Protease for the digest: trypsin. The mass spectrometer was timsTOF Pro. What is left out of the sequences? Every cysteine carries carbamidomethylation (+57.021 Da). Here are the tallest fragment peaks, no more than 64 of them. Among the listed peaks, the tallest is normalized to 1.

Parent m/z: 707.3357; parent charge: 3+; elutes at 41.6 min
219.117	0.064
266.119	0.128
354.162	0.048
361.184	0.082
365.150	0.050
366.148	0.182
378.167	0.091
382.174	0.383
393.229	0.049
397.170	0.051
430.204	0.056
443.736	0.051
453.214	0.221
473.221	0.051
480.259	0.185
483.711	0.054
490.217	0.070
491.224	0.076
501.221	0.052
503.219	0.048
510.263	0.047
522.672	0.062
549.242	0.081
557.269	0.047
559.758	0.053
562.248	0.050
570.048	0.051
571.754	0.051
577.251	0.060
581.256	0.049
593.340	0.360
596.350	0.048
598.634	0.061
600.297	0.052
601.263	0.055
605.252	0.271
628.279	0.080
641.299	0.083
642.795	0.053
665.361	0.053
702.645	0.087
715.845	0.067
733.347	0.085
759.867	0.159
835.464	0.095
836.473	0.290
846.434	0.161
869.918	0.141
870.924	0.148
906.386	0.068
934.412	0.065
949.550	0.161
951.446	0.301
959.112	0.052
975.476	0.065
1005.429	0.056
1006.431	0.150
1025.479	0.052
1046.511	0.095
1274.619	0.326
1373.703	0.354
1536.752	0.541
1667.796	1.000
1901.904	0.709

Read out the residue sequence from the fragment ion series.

From precursor m/z 707.3357 and charge 3+, the neutral mass comes to 2118.985 Da.

From a start of water plus a proton (19.018), the y ions read from the C-terminal end:
y(n) 361.184: +342.166 = a gap that fits R + W (order open)
y(n) 490.217: +129.033 = E
y(n) 605.252: +115.035 = D
y(n) 733.347: +128.095 = K
y(n) 846.434: +113.087 = L/I
y(n) 975.476: +129.042 = E
y(n) 1046.511: +71.035 = A
y(n) 1274.619: +228.108 = a gap that fits D + L/I, or E + V, or M + P (order open)
y(n) 1373.703: +99.084 = V
y(n) 1536.752: +163.049 = Y
y(n) 1667.796: +131.044 = M
y(n) 1901.904: +234.108 = a gap that fits A + Y, or F + S, or H + P (order open)
Remaining mass between the last y ion and MH+: 218.09 = a gap that fits A + F, or A + M(+15.99), or M + S (order open)

From a start of one proton (1.007), the b ions read from the N-terminal end:
b(n) 382.174: +381.167 = an open gap
b(n) 453.214: +71.040 = A

The complement of y 1901.904 lies 163.08 from b 382.174: Y

From these steps alone: {218.09}YAMYV{228.108}AELKDE{342.166}. Each L may be isoleucine.

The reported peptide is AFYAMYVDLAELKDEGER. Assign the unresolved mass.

218.09 Da is AF, whose residues add up to 218.106.
228.108 Da is DL, whose residues add up to 228.111.
342.166 Da is GER, whose residues add up to 342.165.
Calculated mass 2118.993 Da; observed 2118.985 Da.

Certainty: secure
Annotated peaks: y3 at 361.184 | YAM internal at 366.148 | YVD internal at 378.167 | b3 at 382.174 | b4 at 453.214 | y4 at 490.217 | y5 at 605.252 | y6 at 733.347 | y13-H2O^2 at 759.867 | y7 at 846.434 | y15^2 at 869.918 | y16^2 at 951.446 | y8 at 975.476 | y9 at 1046.511 | y11 at 1274.619 | y12 at 1373.703 | y13 at 1536.752 | y14 at 1667.796 | y16 at 1901.904